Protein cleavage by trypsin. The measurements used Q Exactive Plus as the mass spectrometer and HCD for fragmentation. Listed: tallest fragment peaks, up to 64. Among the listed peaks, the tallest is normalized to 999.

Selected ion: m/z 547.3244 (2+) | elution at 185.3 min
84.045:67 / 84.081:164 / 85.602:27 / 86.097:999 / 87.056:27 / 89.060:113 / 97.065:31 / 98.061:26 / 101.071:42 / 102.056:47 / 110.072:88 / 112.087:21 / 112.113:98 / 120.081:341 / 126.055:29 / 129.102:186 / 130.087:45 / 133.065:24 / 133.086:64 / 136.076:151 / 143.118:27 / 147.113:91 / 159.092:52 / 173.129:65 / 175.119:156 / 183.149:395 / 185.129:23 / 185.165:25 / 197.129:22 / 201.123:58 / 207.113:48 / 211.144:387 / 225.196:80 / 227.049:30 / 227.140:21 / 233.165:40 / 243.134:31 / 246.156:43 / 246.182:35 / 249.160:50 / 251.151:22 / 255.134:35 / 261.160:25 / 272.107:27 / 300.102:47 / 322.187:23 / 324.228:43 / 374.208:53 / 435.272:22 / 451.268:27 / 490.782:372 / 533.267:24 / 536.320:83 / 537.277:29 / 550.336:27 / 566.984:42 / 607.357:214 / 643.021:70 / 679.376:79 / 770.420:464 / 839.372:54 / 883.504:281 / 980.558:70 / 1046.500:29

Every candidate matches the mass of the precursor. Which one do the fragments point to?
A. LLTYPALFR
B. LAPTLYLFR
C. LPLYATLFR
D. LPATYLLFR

Option C: LPLYATLFR. The matched b and y ions number 5 for A, 6 for B, 11 for C and 7 for D.

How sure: 0.99
What each peak is: 175.119 y1; 322.187 y2; 435.272 y3; 536.320 y4; 607.357 y5; 770.420 y6; 883.504 y7; 980.558 y8; 490.782 y8++; 211.144 b2; 324.228 b3; 183.149 a2; 233.165 internal-LF-CO; 261.160 internal-LF; 374.208 internal-PLY; 86.097 Imm-L/I; 112.087 Imm-R-NH3; 120.081 Imm-F; 136.076 Imm-Y